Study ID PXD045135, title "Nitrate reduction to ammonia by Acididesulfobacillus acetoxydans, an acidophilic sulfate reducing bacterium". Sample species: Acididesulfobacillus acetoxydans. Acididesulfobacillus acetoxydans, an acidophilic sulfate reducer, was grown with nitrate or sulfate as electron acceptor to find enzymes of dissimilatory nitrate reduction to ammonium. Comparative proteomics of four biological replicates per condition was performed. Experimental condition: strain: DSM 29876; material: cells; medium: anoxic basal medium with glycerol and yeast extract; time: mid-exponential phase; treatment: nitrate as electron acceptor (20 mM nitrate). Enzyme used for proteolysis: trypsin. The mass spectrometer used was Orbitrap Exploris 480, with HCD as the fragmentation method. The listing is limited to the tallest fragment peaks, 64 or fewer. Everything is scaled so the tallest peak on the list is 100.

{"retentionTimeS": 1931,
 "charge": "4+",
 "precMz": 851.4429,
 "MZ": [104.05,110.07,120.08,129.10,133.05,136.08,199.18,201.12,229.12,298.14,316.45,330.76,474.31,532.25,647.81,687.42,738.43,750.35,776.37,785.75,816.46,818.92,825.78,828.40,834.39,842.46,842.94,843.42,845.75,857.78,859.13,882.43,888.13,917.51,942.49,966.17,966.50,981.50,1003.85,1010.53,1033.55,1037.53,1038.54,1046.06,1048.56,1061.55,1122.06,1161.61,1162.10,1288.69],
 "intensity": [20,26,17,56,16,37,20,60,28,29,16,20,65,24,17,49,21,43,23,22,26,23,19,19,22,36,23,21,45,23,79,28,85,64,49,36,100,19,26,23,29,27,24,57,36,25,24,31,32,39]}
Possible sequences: {"ILNM[Oxidation]HGHENPYLLHKELGELMTENVTVVR": "probable"}
PTMs: oxidation on M4 | Elemental formula: C149H240N42O45S2 | Calculated monoisotopic mass: 3401.7224 Da | Mass error: +5.9 ppm | Matched intensity: 23% | From protein: succinate dehydrogenase (DEACI_2530, A0A8S0X5Q6) | Protein positions: 436-464
Ions assigned: y4 474.31; y6 687.42; y7 816.46; y8 917.51; y9 1048.56; b14^2 843.42; b20^3 785.75; a2 199.18; imm. M 104.05; imm. H 110.07; imm. Y 136.08